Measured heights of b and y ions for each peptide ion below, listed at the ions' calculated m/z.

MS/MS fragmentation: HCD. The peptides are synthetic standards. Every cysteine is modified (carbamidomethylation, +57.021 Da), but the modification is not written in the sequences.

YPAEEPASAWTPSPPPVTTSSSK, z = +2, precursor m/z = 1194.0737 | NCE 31
261.123 40 b2
332.160 30 b3
461.203 110 b4
509.257 40 y5
590.246 230 b5
610.304 150 y6
758.336 40 b7
806.425 140 y8
903.478 180 y9
916.405 90 b9
1000.531 999 y10
1087.563 100 y11
1102.484 60 b10
1184.616 759 y12
1203.532 140 b11
1285.663 280 y13
1471.743 150 y14
1629.812 50 y16
1797.902 120 y18

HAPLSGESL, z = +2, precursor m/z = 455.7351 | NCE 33
110.071 200 imm H
132.102 709 y1
209.103 859 b2
219.134 999 y2
390.188 20 b8 2+
419.240 230 b4
506.272 150 b5
563.294 320 b6
692.336 549 b7
779.368 160 b8

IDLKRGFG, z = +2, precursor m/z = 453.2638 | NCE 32
223.108 20 y2
229.118 220 b2
282.666 30 y5 2+
339.208 779 y6 2+
396.722 599 y7 2+
436.230 160 y4
564.325 490 y5
677.409 639 y6
792.436 999 y7

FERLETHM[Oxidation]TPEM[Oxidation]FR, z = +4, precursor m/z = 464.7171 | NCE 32
175.119 470 y1
235.115 50 y3 2+
277.118 50 b2
305.156 140 b7 3+
322.187 719 y2
348.163 190 y5 2+
354.168 210 b8 3+
387.850 230 b9 3+
433.219 380 b3
457.230 869 b7 2+
469.223 849 y3
530.748 719 b8 2+
546.303 60 b4
581.271 999 b9 2+
598.265 240 y4
675.346 290 b5
694.319 150 b11 2+
695.318 450 y5
776.394 340 b6
913.453 150 b7

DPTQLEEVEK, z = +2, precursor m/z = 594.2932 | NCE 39
147.113 719 y1
213.087 749 b2
276.155 729 y2
314.135 460 b3
375.224 679 y3
442.193 180 b4
504.266 579 y4
536.780 70 y9 2+
555.277 140 b5
633.309 719 y5
684.320 70 b6
746.393 999 y6
813.362 50 b7
874.452 320 y7
975.499 460 y8

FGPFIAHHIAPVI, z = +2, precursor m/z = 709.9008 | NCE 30
132.102 60 y1
231.170 110 y2
302.150 70 b3
328.223 999 y3
399.260 180 y4
449.218 70 b4
454.232 110 b8 2+
510.774 90 b9 2+
546.293 500 b10 2+
562.302 50 b5
594.819 290 b11 2+
607.856 150 y11 2+
636.367 70 y12 2+
644.353 240 b12 2+
649.403 70 y6
770.398 130 b7
786.462 80 y7
857.499 190 y8
907.457 280 b8
970.583 100 y9
1020.541 310 b9
1091.578 899 b10
1117.652 60 y10

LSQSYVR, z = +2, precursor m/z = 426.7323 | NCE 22
175.119 140 y1
201.123 400 b2
274.187 60 y2
326.674 260 y5 2+
370.190 130 y6 2+
437.251 110 y3
524.283 669 y4
652.341 999 y5
739.373 959 y6

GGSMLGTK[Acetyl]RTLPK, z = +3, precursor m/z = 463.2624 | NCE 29
115.050 40 b2
147.113 80 y1
202.082 140 b3
244.166 380 y2
333.123 30 b4
392.756 30 y6 2+
443.279 60 y7 2+
458.297 10 y4
471.790 679 y8 2+
528.332 999 y9 2+
593.852 200 y10 2+
637.368 140 y11 2+
784.504 70 y6
942.573 60 y8

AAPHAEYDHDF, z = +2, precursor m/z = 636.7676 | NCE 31
143.081 70 b2
281.113 90 y2
377.193 110 b4
418.172 120 y3
496.715 90 b9 2+
517.204 430 y8 2+
554.228 100 b10 2+
565.731 999 y9 2+
696.262 70 y5
825.305 120 y6
855.363 90 b8
896.342 470 y7
1033.401 170 y8
1130.454 100 y9

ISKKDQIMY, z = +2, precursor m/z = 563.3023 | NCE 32
182.081 729 y1
201.123 250 b2
313.122 779 y2
329.218 60 b3
350.703 70 b6 2+
407.245 210 b7 2+
457.313 50 b4
463.244 70 y7 2+
472.765 190 b8 2+
506.760 260 y8 2+
572.340 110 b5
700.399 999 b6
797.386 160 y6
813.483 669 b7
925.481 220 y7
944.523 160 b8
1012.513 340 y8

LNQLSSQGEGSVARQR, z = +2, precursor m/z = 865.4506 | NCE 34
175.119 645 y1
228.134 437 b2
303.178 239 y2
356.193 999 b3
469.277 94 b4
544.284 177 y10 2+
587.800 114 y11 2+
631.316 239 y12 2+
687.858 125 y13 2+
751.887 114 y14 2+
773.438 458 y7
808.909 395 y15 2+
959.502 219 y9
1087.560 114 y10
1174.592 135 y11
1261.624 343 y12
1427.724 125 b14

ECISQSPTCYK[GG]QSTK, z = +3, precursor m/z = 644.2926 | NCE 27
147.113 70 y1
248.160 60 y2
290.081 310 b2
335.193 130 y3
353.198 20 y5 2+
403.165 60 b3
434.730 50 y6 2+
463.251 140 y4
490.197 20 b4
514.745 80 y7 2+
565.269 60 y8 2+
613.795 919 y9 2+
618.255 20 b5
657.311 999 y10 2+
705.287 30 b6
705.389 170 y5
721.341 140 y11 2+
764.857 969 y12 2+
821.399 430 y13 2+
868.452 180 y6
901.414 30 y14 2+
1028.483 170 y7
1129.531 100 y8
1226.583 330 y9
1313.615 160 y10

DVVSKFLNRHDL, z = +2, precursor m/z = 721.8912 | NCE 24
215.103 166 b2
565.309 333 y9 2+
598.830 333 b10 2+
614.844 333 y10 2+
656.344 999 b11 2+
664.378 333 y11 2+
914.484 333 y7

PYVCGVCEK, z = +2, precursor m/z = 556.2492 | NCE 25
147.113 50 y1
261.123 639 b2
276.155 20 y2
360.192 200 b3
376.657 20 y6 2+
426.191 30 y7 2+
436.186 120 y3
507.723 50 y8 2+
520.222 60 b4
535.254 40 y4
577.244 20 b5
592.276 220 y5
676.312 60 b6
752.307 639 y6
836.343 30 b7
851.375 999 y7
965.386 30 b8
1014.438 410 y8